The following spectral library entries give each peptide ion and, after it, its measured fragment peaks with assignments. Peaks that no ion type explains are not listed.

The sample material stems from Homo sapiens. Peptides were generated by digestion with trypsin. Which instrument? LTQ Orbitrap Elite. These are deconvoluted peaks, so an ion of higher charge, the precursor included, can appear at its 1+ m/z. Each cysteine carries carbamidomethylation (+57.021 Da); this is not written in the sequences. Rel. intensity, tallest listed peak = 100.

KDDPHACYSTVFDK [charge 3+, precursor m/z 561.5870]
110.071 44 immonium H
120.080 26 immonium F
129.102 36 y1-18
130.086 15 y1-17
133.043 10 immonium C(cam)
136.075 12 immonium Y
147.113 34 y1
227.102 7 b2-17
244.126 12 b2
297.139 7 b5(2+)
342.128 15 b3-17
359.156 32 b3
409.206 12 y3
412.667 11 b7(2+)
696.358 8 y6
1227.536 33 y10
1324.595 100 y11
1554.651 16 y13
Confidence in the match: very strong, 99%